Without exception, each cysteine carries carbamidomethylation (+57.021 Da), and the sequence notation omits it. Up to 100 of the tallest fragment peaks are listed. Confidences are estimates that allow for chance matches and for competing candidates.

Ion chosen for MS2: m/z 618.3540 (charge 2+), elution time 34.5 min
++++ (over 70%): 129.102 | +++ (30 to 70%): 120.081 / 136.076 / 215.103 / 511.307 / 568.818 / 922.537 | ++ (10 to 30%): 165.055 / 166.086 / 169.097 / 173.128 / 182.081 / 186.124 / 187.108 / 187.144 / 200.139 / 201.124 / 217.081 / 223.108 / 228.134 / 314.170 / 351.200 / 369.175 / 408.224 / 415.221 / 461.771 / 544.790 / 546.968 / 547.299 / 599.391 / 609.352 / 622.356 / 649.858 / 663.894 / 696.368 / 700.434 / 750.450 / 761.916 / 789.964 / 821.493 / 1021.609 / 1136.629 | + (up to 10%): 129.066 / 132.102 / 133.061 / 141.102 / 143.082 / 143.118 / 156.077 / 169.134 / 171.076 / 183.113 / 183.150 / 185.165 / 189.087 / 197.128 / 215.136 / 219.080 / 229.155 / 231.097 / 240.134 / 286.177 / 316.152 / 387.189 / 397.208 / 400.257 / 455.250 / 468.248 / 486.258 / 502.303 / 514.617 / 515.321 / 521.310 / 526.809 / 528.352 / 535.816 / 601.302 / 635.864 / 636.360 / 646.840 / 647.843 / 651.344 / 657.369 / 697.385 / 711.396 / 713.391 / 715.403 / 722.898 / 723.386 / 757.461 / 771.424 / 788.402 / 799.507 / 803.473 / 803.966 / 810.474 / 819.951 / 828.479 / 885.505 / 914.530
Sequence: VDVTAKTIGKGF
Assignment confidence: 0.99
Modifications: none
Chemical formula: C56H94N14O17
Cleavages seen: 11 of 11
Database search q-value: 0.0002
Protein: Large ribosomal subunit protein uL3m (MRPL3, P09001)
Species: Homo sapiens
Observed mass: 1234.693 Da
Residues the ladder does not order: none
Peaks accounted for: b2 215.103; y9 922.537; y10 2+ 511.307; immonium F 120.081; y11 2+ 568.818; y7 750.450; a2 187.108; internal-GK 186.124; y8 821.493; y6 622.356; y4 408.224; b3 314.170; y1 166.086; y2 223.108; y9 2+ 461.771; internal-VT 201.124; internal-AK 200.139; y10 1021.609; parent-H2O 2+ 609.352; internal-VT-CO 173.128; y11 1136.629; y3 351.200; b4 415.221; b7-H2O 697.385; b11 2+ 535.816; b7 715.403; internal-VTAK 400.257; y5 521.310; b5 486.258; b8 828.479; b5-H2O 468.248; y10-H2O 2+ 502.303; internal-DVT 316.152; b11-H2O 2+ 526.809; b8-H2O 810.474; internal-DVTA 387.189; b9 885.505; b4-H2O 397.208; internal-VT-H2O 183.113; a3 286.177; y8-H2O 803.473

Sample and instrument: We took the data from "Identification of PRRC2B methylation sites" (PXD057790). Species of origin: Homo sapiens. Sample conditions: strain: HEK 293T; extract: chymotrypsin digest. Proteins were subjected to digestion with chymotrypsin. MS instrument: Q Exactive | fragmentation: HCD.